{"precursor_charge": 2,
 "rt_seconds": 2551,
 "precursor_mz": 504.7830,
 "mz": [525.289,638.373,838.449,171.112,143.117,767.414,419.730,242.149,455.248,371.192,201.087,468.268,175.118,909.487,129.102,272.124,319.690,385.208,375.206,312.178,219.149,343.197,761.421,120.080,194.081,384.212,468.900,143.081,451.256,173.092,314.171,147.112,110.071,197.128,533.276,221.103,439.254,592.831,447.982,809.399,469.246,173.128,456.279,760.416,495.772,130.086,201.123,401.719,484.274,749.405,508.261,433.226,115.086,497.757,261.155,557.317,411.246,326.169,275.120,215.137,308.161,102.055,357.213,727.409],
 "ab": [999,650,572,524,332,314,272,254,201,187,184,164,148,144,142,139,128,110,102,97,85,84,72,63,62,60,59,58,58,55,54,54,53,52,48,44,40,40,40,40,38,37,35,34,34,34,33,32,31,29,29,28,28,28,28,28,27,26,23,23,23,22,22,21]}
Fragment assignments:
102.055 immonium E
110.071 immonium H
115.086 internal AA-CO
143.081 internal AA
143.117 a2
171.112 b2
173.092 internal AE-CO
175.118 y1
201.087 internal AE
242.149 b3
272.124 internal AAE
312.178 y2
314.171 internal AEL
319.690 y6 2+
343.197 a4
371.192 b4
375.206 y7-H2O 2+
384.212 y7 2+
385.208 internal AAEL
411.246 y3
419.730 y8 2+
455.248 y9 2+
456.279 a5
468.268 y4
484.274 b5
495.772 parent-H2O 2+
508.261 y5-NH3
525.289 y5
638.373 y6
749.405 y7-H2O
767.414 y7
838.449 y8
909.487 y9
Match: VAAELGGVHR (secure, 99%)
Modifications: none
Molecular formula: C43H73N15O13
Monoisotopic mass: 1007.5512 Da
Bond coverage: 9 of 9
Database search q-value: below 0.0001
Source protein: TIGR00268 family protein (CLOSTASPAR_05202, C0D7F5)
Position in protein: 87-96
Residues the ladder does not order: none

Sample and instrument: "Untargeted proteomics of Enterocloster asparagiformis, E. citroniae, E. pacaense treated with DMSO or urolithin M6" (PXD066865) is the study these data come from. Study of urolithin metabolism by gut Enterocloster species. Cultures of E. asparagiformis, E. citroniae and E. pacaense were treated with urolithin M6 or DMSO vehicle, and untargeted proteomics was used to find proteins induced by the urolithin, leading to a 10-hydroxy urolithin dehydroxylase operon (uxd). Sample details: material: cell lysate; treatment: vehicle (DMSO); time: 4 h. Digestion was done with trypsin. Instrument of acquisition: Orbitrap Fusion.